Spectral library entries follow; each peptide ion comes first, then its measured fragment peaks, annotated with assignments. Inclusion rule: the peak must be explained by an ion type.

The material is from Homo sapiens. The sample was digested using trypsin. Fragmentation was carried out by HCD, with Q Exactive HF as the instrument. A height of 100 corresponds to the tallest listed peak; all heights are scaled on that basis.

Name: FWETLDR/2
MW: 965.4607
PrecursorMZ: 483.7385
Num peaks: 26
158.094 8 y1-NH3
159.092 38 immonium W
175.119 61 y1
187.144 5 int TL-CO
201.123 2 int LD-CO
213.087 6 int ET-H2O
215.138 5 int TL
229.118 4 int LD
231.096 4 int ET
273.119 16 y2-NH3
288.134 3 int WE-CO
290.145 6 y2
306.160 49 a2
316.129 3 int WE
334.154 11 b2
386.203 7 y3-NH3
401.691 3 y6-NH3 2+
403.230 8 y3
486.266 2 y4-H2O
487.249 3 y4-NH3
504.278 46 y4
615.310 35 y5-H2O
633.320 100 y5
801.386 2 y6-H2O
802.372 3 y6-NH3
819.401 32 y6
Match confidence: firm, 99%

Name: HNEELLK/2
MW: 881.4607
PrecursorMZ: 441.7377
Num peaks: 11
147.113 83 y1
242.186 16 y2-H2O
252.108 47 b2
260.197 25 y2
363.142 21 b3-H2O
373.134 45 int NEE
373.278 14 y3
381.151 34 b3
510.195 100 b4
595.280 34 a5
623.280 58 b5
Match confidence: good, 95%

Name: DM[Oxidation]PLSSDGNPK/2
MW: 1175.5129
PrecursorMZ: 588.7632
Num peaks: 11
147.112 46 y1
199.072 20 b2-CH4SO
226.155 15 y2-H2O
244.166 87 y2
263.070 68 b2
415.231 26 y4
457.731 19 y9 2+
617.281 25 y6
704.323 94 y7
817.395 33 y8
914.457 100 y9
Match confidence: firm, 99%

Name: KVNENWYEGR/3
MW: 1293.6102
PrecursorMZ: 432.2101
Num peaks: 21
158.093 29 y1-NH3
159.092 95 immonium W
175.119 58 y1
181.097 15 y3 2+
210.160 7 b2-H2O
214.118 6 int VN
215.114 13 y2-NH3
226.082 7 int NE-H2O
232.141 69 y2
244.093 14 int NE
325.187 7 b3-NH3
342.215 6 b3
343.171 22 y3-H2O
358.135 6 int NEN
361.183 100 y3
471.254 6 b4
524.247 76 y4
568.273 19 b5-NH3
585.300 10 b5
710.326 10 y5
754.352 6 b6-NH3
Match confidence: firm, 99%

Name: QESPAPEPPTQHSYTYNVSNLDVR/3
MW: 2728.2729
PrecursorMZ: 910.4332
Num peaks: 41
157.097 5 int SP-CO
167.081 4 int SP-H2O
169.097 8 int PA
175.119 11 y1
185.092 8 int SP
199.108 10 int PT
227.102 18 int PE
230.114 13 a2
238.119 4 int SPA-H2O
240.098 13 b2-H2O
241.081 13 b2-NH3
256.129 7 int SPA
258.109 22 b2
274.187 73 y2
296.161 4 int PPT
327.130 15 b3-H2O
328.112 7 b3-NH3
345.140 14 b3
379.160 4 int TYN
395.190 4 int PAPE
425.166 11 b4-NH3
495.220 10 b5-H2O
496.206 6 b5-NH3
561.280 7 int PPTQH
703.374 18 y6
721.316 10 b7-H2O
784.374 4 y13 2+
802.446 7 y7
916.486 13 y8
947.456 10 y16 2+
986.980 10 y17-H2O 2+
987.482 20 y17-NH3 2+
995.987 100 y17 2+
1079.556 11 y9
1109.039 9 y19 2+
1144.533 7 y20 2+
1180.601 15 y10
1343.661 12 y11
1430.693 20 y12
1567.745 15 y13
1990.982 5 y17
Match confidence: firm, 99%